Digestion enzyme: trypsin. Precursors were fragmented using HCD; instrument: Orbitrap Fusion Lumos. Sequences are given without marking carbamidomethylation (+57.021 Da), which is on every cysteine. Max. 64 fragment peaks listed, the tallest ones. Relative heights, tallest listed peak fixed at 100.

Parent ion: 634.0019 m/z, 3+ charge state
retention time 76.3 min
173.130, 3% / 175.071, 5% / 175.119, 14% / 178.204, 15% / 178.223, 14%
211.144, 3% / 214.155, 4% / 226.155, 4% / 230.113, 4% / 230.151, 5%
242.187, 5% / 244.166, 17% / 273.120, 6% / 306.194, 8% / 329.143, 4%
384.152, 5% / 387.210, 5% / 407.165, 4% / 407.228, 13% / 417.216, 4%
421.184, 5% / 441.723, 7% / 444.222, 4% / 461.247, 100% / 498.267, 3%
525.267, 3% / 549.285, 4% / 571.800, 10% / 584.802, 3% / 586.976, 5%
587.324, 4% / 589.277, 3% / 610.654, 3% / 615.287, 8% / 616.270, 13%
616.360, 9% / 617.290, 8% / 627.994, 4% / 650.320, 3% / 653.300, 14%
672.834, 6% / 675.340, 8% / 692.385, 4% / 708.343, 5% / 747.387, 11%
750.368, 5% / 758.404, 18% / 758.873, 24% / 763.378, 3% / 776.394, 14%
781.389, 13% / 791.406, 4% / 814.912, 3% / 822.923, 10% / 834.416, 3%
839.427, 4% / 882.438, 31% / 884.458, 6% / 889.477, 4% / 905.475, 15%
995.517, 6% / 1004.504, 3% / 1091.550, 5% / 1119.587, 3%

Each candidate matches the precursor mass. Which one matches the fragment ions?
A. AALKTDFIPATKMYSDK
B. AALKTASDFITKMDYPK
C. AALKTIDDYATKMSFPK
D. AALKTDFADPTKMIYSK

Candidate B, AALKTASDFITKMDYPK. b and y ions matched in the spectrum: 3 for A, 17 for B, 4 for C and 3 for D.

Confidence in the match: 0.99
Peak identities: y2 (244.166) | y3 (407.228) | y5 (653.300) | y6 (781.389) | y7 (882.438) | y7^2+ (441.723) | y8 (995.517) | y8^2+ (498.267) | y9^2+ (571.800) | y11^2+ (672.834) | y12^2+ (708.343) | y13^2+ (758.873) | y14^2+ (822.923) | b8 (758.404) | b9 (905.475) | b11 (1119.587) | b14^2+ (747.387) | y2-H2O (226.155) | y6-H2O (763.378) | y13-NH3^2+ (750.368) | precursor-H2O^3+ (627.994)